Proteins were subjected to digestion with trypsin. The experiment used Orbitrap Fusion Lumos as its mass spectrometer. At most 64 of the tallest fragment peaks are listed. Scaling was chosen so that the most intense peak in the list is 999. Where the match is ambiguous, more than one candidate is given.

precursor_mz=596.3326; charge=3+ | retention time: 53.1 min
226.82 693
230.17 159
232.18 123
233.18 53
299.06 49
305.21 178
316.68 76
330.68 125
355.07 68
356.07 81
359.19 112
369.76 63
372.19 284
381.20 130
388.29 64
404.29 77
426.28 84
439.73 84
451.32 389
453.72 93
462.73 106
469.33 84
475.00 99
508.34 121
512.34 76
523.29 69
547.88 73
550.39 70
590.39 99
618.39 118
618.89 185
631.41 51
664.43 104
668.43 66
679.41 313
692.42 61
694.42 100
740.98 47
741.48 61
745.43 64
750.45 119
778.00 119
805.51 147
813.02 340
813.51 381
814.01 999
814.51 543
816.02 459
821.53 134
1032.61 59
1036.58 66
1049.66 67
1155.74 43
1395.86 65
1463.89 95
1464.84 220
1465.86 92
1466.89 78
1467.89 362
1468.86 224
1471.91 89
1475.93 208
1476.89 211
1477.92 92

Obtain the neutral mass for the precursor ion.
Mass (neutral) 1785.976 Da, computed as (m/z − 1.00728) × 3.

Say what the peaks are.
451.32 y1 +K(+304.21) | 679.41 y3 +PM | 750.45 y4 +A | 523.29 b2 +(+304.21)-AM(+15.99) | 330.68 b3++ +H | 381.20 b4++ +T | 462.73 b5++ +Y | 372.19 b4-H2O++ | 453.72 b5-H2O++ | 305.21 intact tag

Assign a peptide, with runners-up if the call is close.
- (+304.21)-AM(+15.99)HTYLAPMK(+304.21) (prob. 0.99)

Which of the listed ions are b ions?
b2, b3, b4 and b5.

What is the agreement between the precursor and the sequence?
The deviation from the calculated m/z of 596.3328 is -0.4 ppm.

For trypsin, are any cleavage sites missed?
None.